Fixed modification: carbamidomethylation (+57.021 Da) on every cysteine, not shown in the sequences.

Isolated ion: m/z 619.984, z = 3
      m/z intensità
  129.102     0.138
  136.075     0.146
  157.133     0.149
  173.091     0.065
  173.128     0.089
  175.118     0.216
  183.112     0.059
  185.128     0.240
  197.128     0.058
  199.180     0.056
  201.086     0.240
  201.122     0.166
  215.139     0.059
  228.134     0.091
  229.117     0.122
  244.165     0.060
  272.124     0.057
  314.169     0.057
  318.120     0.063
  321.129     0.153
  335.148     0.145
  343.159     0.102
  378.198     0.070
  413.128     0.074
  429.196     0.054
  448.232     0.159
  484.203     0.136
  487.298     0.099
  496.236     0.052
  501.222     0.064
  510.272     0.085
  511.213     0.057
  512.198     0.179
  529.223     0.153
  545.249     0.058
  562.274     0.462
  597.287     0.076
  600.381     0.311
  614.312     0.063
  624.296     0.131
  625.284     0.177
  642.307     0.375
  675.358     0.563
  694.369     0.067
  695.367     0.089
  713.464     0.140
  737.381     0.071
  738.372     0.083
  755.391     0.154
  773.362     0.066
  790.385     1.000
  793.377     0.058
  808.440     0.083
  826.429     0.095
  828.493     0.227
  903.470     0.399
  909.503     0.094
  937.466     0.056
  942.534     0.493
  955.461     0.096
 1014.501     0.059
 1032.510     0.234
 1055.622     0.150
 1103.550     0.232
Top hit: QEDGVLIAEIDLNLCR
P(correct): 99%
PTMs: only the fixed ones
Calculated mass: 1856.9302 Da
Explained intensity: 68%
Cleavages seen: 11 of 15
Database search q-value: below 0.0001
Order taken from the database: Q1-V5
Peak labels: 157.133 (int(IA-CO)) | 173.091 (int(AE-CO)) | 175.118 (y(1)) | 185.128 (int(IA)) | 201.086 (int(AE)) | 201.122 (int(ID-CO)) | 228.134 (int(LN)) | 229.117 (int(ID)) | 272.124 (int(DGV)) | 314.169 (int(IAE)) | 318.120 (y(2)-NH3) | 335.148 (y(2)) | 343.159 (int(DLN)) | 413.128 (b(4)-NH3) | 429.196 (int(AEID)) | 448.232 (y(3)) | 511.213 (b(5)-H2O) | 512.198 (b(5)-NH3) | 529.223 (b(5)) | 545.249 (y(4)-NH3) | 562.274 (y(4)) | 614.312 (p-NH3+++) | 624.296 (b(6)-H2O) | 625.284 (b(6)-NH3) | 642.307 (b(6)) | 675.358 (y(5)) | 737.381 (b(7)-H2O) | 755.391 (b(7)) | 773.362 (y(6)-NH3) | 790.385 (y(6)) | 826.429 (b(8)) | 903.470 (y(7)) | 937.466 (b(9)-H2O) | 955.461 (b(9)) | 1014.501 (y(8)-H2O) | 1032.510 (y(8)) | 1103.550 (y(9))

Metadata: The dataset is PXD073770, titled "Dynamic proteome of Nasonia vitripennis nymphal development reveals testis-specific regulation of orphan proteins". Taxonomy: Nasonia vitripennis. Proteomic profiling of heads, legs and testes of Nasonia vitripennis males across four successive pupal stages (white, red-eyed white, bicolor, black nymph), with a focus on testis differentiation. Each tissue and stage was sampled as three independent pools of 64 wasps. Proteins were subjected to digestion with trypsin. Acquisition instrument: Q Exactive HF.